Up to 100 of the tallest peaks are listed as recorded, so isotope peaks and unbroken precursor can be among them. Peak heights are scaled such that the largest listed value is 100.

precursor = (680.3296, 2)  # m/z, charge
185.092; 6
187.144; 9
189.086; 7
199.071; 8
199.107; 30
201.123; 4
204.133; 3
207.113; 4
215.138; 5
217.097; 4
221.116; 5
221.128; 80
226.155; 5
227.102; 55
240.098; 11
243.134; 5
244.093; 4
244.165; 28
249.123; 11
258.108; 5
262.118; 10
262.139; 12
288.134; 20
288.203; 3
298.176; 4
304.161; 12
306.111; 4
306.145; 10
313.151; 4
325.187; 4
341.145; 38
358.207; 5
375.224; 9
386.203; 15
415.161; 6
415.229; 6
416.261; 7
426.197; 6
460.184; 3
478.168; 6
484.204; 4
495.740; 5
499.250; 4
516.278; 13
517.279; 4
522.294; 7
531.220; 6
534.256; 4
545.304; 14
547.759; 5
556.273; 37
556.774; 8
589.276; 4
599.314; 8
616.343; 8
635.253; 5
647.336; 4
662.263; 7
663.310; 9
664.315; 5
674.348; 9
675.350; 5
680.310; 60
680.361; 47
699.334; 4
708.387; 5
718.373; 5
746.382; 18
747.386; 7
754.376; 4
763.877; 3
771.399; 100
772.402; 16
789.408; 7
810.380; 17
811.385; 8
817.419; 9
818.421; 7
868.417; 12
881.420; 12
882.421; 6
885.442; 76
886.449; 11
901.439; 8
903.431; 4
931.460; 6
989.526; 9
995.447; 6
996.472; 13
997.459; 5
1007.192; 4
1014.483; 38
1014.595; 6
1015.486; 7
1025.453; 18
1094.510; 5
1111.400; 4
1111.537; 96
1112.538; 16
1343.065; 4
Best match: TFPENPEEQLR, near certain
Calculated mass: 1358.6466 Da
Share of listed intensity explained: 56%
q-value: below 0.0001
Protein: Pyruvate, phosphate dikinase (ppd, Q8KBV0)
Residues: 217-227
Species: Chlorobaculum tepidum
Order taken from the database: T1-F2, L10-R11
Explained peaks:
y2: 288.203
y3: 416.261
y4: 545.304
y5: 674.348
y6: 771.399
y6²⁺: 386.203
y7: 885.442
y8: 1014.483
y9: 1111.537
y9²⁺: 556.273
b2: 249.123
y6-NH3: 754.376
y7-NH3: 868.417
y8-H2O: 996.472
y8-NH3: 997.459
y9-NH3: 1094.510
y9-NH3²⁺: 547.759
a2: 221.128
PE-CO internal: 199.107
PE internal: 227.102
EQ-H2O internal: 240.098
EN internal: 244.093
EQ internal: 258.108
PEN internal: 341.145
PEEQ internal: 484.204
y9²⁺ iso1: 556.774
y5 iso1: 675.350
y6 iso1: 772.402
y7 iso1: 886.449
y8 iso1: 1015.486
y9 iso1: 1112.538
Likely co-fragmented peptide: ESFNAFM(+15.99)TGNPK [z=2] - y2 244.165, y3 358.207, y4 415.229, y5 516.278, y6 663.310, y7 810.380, y8 881.420

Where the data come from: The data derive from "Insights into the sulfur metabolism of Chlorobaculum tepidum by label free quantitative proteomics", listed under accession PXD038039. organism=Chlorobaculum tepidum TLS. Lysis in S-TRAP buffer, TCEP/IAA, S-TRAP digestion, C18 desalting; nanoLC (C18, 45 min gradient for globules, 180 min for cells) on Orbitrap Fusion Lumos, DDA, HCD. Digestion enzyme: trypsin. The data were collected using HCD fragmentation.